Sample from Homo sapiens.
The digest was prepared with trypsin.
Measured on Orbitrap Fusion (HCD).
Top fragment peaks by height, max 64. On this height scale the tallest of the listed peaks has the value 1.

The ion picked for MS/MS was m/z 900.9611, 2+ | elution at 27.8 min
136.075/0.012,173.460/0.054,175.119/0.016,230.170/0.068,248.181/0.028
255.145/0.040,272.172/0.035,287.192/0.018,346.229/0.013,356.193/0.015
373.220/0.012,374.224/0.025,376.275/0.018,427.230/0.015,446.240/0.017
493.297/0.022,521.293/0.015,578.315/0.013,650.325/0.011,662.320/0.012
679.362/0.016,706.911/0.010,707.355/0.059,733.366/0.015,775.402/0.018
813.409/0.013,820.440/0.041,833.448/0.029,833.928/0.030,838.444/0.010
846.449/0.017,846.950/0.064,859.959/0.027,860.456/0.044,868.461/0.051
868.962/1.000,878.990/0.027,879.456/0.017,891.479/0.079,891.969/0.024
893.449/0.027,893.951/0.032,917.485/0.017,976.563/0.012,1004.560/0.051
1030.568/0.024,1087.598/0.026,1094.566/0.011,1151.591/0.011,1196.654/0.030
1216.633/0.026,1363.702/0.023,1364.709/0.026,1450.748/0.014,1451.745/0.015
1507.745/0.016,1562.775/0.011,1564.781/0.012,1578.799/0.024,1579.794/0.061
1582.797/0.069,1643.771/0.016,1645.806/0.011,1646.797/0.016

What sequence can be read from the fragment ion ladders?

With m/z 900.9611 and charge 2+, the precursor has a neutral mass of 1799.908 Da.

From the C-terminus, the y series, with water plus one proton (19.018) as its origin:
y1 175.119: +156.101 = R
y2 272.172: +97.053 = P
y3 373.220: +101.048 = T
y5 650.325: +277.105 = a gap (could be N + Y, in either order)
y? 1094.566: +444.241 = a gap, not read here
Whole peptide (MH+) minus the last y ion: 706.35 = a gap, not read here

b series | from N-terminus | start H+ (1.007):
b1 287.192: +286.185 = G with the terminal +229.16
b2 374.224: +87.032 = S
b3 521.293: +147.069 = F
b4 578.315: +57.022 = G
b5 707.355: +129.040 = E
b6 820.440: +113.085 = L/I
b7 891.479: +71.039 = A
b8 1004.560: +113.081 = L/I
b9 1151.591: +147.031 = M(+15.99)

What the steps support is (+229.16)-GSFGELALM(+15.99)[277.105 Da]TPR; they leave the rest open. L stands for leucine or isoleucine, which have the same mass.

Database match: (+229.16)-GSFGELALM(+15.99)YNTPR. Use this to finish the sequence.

YN accounts for the 277.105 gap (calc. 277.106).
Peptide mass: 1799.908 Da (calculated).

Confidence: 99%
Peaks accounted for: 175.119 -> y(1); 272.172 -> y(2); 373.220 -> y(3); 650.325 -> y(5); 1094.566 -> y(9); 287.192 -> b(1); 374.224 -> b(2); 521.293 -> b(3); 578.315 -> b(4); 707.355 -> b(5); 820.440 -> b(6); 891.479 -> b(7); 1004.560 -> b(8); 1151.591 -> b(9); 255.145 -> y(2)-NH3; 356.193 -> y(3)-NH3; 733.366 -> y(6)-CH4SO; 846.449 -> y(7)-CH4SO; 917.485 -> y(8)-CH4SO; 1030.568 -> y(9)-CH4SO; 1216.633 -> y(11)-CH4SO; 1363.702 -> y(12)-CH4SO; 1087.598 -> b(9)-CH4SO; 1364.709 -> b(11)-CH4SO; 346.229 -> a(2); 493.297 -> a(3); 679.362 -> a(5); 976.563 -> a(8); 868.962 -> p-CH4SO^2; 136.075 -> imm. Y; 230.170 -> intact tag